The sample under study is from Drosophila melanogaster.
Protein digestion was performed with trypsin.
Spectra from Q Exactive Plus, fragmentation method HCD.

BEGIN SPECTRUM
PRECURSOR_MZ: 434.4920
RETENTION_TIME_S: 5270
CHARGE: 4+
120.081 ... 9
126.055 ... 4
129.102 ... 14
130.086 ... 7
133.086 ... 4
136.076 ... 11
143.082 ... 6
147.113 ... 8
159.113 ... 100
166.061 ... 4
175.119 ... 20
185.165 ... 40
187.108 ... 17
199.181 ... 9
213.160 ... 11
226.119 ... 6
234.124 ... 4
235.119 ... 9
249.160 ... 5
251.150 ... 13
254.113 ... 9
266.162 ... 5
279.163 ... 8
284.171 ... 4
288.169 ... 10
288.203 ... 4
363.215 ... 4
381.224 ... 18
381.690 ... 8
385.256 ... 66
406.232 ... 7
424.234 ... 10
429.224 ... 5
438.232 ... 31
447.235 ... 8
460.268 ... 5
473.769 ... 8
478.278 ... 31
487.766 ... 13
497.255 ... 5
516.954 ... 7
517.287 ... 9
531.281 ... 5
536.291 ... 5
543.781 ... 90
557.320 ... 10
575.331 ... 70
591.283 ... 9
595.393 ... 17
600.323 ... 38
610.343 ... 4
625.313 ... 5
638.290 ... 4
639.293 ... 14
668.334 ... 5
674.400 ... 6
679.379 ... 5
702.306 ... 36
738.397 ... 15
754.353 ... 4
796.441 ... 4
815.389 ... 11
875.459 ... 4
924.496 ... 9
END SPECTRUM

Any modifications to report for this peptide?
Yes. Present: oxidation on M5.

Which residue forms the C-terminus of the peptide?
Lysine, symbol K.

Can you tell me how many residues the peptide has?
15 residues in total.

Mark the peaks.
147.113	y1 +K
284.171	y2 +H
381.224	y3 +P
478.278	y4 +P
575.331	y5 +P
288.169	y5++
674.400	y6 +V
406.232	y7++ +H
516.954	y13+++
187.108	b2 +SV
796.441	b7
924.496	b8 +Q
531.281	b9++ +H
129.102	y1-H2O
130.086	y1-NH3
266.162	y2-H2O
363.215	y3-H2O
460.268	y4-H2O
159.113	a2
429.224	internal PPPH
497.255	internal VLHM[Oxidation]
517.287	y13+++ M+1

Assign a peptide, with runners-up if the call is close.
#1 SVLHM[Oxidation]VIQHVPPPHK (confident)